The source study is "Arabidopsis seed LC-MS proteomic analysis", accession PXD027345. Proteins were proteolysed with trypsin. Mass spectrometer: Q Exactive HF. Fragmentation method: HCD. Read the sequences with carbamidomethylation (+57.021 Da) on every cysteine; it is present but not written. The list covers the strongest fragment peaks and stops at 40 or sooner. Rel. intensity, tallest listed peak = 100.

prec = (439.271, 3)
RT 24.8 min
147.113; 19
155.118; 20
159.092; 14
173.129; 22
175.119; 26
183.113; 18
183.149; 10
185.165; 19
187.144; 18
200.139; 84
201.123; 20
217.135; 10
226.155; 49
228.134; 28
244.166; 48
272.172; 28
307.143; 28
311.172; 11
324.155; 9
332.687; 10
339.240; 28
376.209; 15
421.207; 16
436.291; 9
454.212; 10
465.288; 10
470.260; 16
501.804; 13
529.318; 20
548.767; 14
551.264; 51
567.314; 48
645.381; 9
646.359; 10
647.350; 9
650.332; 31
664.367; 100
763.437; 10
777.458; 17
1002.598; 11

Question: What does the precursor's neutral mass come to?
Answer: With 1.00728 as the proton mass, (m/z − 1.00728) × 3 = 1314.791 Da.

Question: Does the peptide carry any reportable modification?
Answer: No, nothing to report.

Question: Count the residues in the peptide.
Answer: A total of 12 residues.

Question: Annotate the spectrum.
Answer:
147.113,y1
244.166,y2
470.260,y4
567.314,y5
664.367,y6
332.687,y6^2+
777.458,y7
1002.598,y9
501.804,y9^2+
201.123,b2
226.155,y2-H2O
646.359,y6-H2O
183.113,b2-H2O
173.129,a2
324.155,int PPE
339.240,int IPK
421.207,int PPPE
436.291,int PKLP

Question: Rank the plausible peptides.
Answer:
* VTIPKLPPPEPK - 99%